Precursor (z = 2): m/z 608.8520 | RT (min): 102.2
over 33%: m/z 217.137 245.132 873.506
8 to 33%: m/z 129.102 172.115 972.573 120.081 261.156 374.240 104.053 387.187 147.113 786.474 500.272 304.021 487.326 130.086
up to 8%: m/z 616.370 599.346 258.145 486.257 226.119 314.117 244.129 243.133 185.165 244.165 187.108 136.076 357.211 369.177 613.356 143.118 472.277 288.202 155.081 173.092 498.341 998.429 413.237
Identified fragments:
m/z 147.113: y1
m/z 261.156: y2
m/z 374.240: y3
m/z 487.326: y4
m/z 616.370: y5
m/z 786.474: y7
m/z 873.506: y8
m/z 972.573: y9
m/z 245.132: b2
m/z 129.102: y1-H2O
m/z 130.086: y1-NH3
m/z 244.129: y2-NH3
m/z 357.211: y3-NH3
m/z 599.346: y5-NH3
m/z 217.137: a2
m/z 187.108: internal VS
m/z 243.133: internal IE
m/z 258.145: internal SGI
m/z 387.187: internal SGIE
m/z 413.237: internal GIEI
m/z 104.053: Imm-M
Best match: MLVSGIEILNK (confident)
Mods: none
Molecular formula: C54H97N13O16S
Calculated mass: 1215.6897 Da
Precursor error: -0.2 ppm
Explained intensity: 73%
Source protein: Fructose-1,6-bisphosphate aldolase, class II (fba, A0ABN0BAG8)
Taxon: Helicobacter cinaedi
Neutral mass: 1215.689 Da
Order taken from the database: M1-L2, G5-I6

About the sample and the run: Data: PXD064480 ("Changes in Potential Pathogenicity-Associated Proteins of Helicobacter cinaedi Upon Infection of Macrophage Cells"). The material is from Helicobacter cinaedi CCUG 18818 = ATCC BAA-847. Conditions of this sample: strain: ATCC BAA-847. Proteins were digested with trypsin. MS/MS acquired on Q Exactive HF.